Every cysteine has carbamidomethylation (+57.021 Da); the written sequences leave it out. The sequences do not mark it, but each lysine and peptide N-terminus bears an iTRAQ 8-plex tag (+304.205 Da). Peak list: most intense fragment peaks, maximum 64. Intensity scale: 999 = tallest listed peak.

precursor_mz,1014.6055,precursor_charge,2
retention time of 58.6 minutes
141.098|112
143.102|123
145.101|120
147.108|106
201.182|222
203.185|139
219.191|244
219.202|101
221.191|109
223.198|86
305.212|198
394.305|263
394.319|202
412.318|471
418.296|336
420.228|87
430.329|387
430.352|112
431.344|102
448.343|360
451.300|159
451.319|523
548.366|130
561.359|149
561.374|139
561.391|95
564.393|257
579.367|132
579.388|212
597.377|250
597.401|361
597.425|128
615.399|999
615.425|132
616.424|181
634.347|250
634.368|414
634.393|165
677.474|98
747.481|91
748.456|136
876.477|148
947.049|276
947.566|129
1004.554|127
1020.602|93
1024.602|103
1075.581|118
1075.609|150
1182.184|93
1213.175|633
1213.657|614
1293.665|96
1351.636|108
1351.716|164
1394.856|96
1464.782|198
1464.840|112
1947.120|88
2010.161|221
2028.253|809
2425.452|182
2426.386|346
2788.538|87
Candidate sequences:
1. LTDIEQAFELLK (99%)
Mods: only the fixed ones
Formula: C79[13C]14H154N20[15N]2O27
Calculated monoisotopic mass: 2027.1764 Da
Explained intensity: 18%
Backbone bonds with an ion: 7 of 11
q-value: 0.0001
Measured neutral mass: 2027.196 Da
Residues the ladder does not order: T2-D3, I4-Q6, F8-E9
Ion assignments: y1 451.319; b3 634.368; b1 418.296; y2 564.393; b10 1464.782; tag ion 305.212; b9 1351.716; b6 1004.554; b7 1075.581; y3 677.474

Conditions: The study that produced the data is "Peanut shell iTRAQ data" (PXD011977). The sample comes from Arachis hypogaea. Sample conditions: run type: fraction series; material: shell; extract: high-pH reversed-phase peptide fraction; itraq channels: mixed treatment conditions. Proteins were proteolysed with trypsin. The measurements were made on TripleTOF 5600.